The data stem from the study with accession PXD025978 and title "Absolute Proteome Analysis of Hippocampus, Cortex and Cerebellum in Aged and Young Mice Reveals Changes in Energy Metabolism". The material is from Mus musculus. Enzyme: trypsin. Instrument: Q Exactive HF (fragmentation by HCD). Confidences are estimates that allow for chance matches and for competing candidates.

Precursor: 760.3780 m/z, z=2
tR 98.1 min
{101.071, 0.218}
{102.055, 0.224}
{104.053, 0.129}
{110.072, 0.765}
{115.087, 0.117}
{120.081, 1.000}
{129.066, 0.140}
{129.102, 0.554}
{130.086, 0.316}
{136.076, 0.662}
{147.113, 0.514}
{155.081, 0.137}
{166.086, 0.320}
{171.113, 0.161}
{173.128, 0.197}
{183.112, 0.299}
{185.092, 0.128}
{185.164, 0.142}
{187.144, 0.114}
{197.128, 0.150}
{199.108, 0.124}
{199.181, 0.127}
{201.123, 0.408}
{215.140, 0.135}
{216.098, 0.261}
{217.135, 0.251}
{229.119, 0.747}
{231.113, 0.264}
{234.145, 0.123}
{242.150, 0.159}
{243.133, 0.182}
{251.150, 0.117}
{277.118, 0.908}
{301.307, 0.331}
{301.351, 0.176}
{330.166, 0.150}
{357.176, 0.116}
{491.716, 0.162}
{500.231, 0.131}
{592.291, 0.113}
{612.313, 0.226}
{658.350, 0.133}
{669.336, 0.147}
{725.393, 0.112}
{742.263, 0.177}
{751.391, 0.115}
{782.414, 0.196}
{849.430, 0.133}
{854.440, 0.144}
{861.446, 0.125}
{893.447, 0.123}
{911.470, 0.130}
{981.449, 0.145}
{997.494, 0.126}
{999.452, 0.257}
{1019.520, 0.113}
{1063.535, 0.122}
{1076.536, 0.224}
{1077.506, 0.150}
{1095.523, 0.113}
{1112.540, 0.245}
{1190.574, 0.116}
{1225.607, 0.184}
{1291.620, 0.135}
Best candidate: LDTNGPYTHLIEF (0.99)
Modifications: none
Chemical formula: C70H102N16O22
Calculated monoisotopic mass: 1518.7355 Da
Precursor mass error: +3.9 ppm
Explained intensity: 57%
Cleavages seen: 9 of 12
From protein: D-aminoacyl-tRNA deacylase 2 (Dtd2, Q8BHA3)
Protein's organism: Mus musculus
Labelled peaks: 102.055 = imm. E; 110.072 = imm. H; 120.081 = imm. F; 136.076 = imm. Y; 155.081 = int. GP; 166.086 = y1; 201.123 = a2; 215.140 = int. IE-CO; 216.098 = int. TN; 229.119 = b2; 243.133 = int. IE; 251.150 = int. HL; 277.118 = y2-H2O; 330.166 = b3; 491.716 = b9-NH3^2+; 500.231 = b9^2+; 612.313 = int. PYTHL; 658.350 = y5; 669.336 = b12-NH3^2+; 725.393 = int. PYTHLI; 981.449 = b9-H2O; 999.452 = b9; 1019.520 = y8; 1076.536 = y9; 1095.523 = b10-NH3; 1112.540 = b10; 1190.574 = y10; 1225.607 = b11; 1291.620 = y11